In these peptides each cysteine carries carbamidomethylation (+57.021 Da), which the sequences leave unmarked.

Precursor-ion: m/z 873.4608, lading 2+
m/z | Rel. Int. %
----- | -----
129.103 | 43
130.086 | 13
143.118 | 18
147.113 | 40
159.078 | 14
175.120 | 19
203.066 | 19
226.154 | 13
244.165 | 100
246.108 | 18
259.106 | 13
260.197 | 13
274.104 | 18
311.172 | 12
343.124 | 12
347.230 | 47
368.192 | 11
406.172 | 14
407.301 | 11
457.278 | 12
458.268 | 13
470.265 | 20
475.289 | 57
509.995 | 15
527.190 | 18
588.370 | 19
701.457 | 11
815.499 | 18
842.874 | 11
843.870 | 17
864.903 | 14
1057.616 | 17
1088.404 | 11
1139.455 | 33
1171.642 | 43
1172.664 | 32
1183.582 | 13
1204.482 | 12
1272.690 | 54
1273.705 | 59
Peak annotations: y1 +K = 147.113; y2 +L = 260.197; y3 +S = 347.230; y4 +Q = 475.289; y5 +I = 588.370; y6 +L = 701.457; y7 +N = 815.499; y10 +NNQ = 1171.642; y11 +T = 1272.690; b2 +SN(+0.98) = 203.066; b3 +A = 274.104; y1-18 = 129.103; y1-17 = 130.086; y4-18 = 457.278; b4-18 = 343.124; a3 = 246.108; internal-AS = 159.078
Hits:
* SN(+0.98)ASLTNNQNLIQSLK - 99%
PTMs: deamidation on N2
Mass error: +6.6 ppm
Cleavages seen: 11 of 15
Protein match: Nucleoprotein TPR (TPR, P12270)
Residues: 1385-1400

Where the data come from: The specimen is from Homo sapiens. Sample conditions: strain: HEK293T; material: cells; method: Q Exactive, data-dependent MS/MS. Digestion enzyme: trypsin. Tandem mass spectra were obtained by HCD.